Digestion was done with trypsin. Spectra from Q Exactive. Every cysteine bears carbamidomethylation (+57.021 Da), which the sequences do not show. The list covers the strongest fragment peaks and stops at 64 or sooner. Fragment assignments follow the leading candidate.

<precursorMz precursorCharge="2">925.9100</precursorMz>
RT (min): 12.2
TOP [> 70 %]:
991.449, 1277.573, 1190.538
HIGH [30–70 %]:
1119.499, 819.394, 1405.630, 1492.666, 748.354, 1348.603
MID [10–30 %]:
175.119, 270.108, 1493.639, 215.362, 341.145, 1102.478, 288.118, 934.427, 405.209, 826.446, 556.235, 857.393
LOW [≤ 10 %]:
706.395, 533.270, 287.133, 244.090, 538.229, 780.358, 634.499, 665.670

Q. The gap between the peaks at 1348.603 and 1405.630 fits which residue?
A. gap=57.027; residue=glycine (G); residue mass=57.021

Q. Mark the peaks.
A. 175.119 -> y1 | 270.108 -> b3-H2O | 287.133 -> y2-NH3 | 288.118 -> b3 | 341.145 -> b4-H2O | 405.209 -> y3 | 533.270 -> y4 | 556.235 -> b7-H2O | 748.354 -> y7 | 819.394 -> y8 | 934.427 -> y9 | 991.449 -> y10 | 1102.478 -> y11-NH3 | 1119.499 -> y11 | 1190.538 -> y12 | 1277.573 -> y13 | 1348.603 -> y14 | 1405.630 -> y15 | 1492.666 -> y16

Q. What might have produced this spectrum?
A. GETASGASAQGDAGSAQTER [99%]